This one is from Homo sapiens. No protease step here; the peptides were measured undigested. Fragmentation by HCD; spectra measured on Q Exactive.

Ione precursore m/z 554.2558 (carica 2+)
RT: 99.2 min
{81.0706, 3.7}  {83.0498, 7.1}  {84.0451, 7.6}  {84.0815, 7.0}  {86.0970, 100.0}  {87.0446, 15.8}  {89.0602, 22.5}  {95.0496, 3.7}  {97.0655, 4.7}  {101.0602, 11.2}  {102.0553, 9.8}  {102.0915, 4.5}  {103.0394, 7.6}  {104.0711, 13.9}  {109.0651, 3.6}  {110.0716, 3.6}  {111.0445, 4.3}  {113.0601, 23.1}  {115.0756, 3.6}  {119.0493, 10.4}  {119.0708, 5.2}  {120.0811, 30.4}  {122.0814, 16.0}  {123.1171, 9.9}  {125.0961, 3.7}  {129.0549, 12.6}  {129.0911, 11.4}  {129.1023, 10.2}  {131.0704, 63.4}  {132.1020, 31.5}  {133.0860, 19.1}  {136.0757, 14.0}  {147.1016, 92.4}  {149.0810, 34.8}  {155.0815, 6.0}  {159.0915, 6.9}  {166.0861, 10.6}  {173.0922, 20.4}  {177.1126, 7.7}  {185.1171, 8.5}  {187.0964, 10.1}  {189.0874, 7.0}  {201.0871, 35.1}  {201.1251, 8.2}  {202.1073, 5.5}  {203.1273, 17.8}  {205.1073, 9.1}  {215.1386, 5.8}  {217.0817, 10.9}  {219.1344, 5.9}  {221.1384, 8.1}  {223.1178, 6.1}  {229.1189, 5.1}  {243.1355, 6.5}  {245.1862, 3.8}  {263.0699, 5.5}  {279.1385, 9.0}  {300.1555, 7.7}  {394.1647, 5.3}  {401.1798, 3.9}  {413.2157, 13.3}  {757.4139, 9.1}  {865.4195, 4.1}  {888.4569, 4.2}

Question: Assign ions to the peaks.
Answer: 132.1020 [y1] | 279.1385 [y2] | 394.1647 [y3] | 201.0871 [b2] | 300.1555 [b3] | 215.1386 [y2-64] | 173.0922 [a2] | 401.1798 [int VWD] | 84.0451 [immonium E-18] | 86.0970 [immonium L/I] | 102.0553 [immonium E] | 159.0915 [immonium W]

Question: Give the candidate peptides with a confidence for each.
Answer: AEVWDLDM[+15.9949]L, probability 99%

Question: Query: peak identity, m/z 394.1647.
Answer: Ion: y3. m/z: 394.1647. Corresponds to the last 3 residues (DML), charge 1+.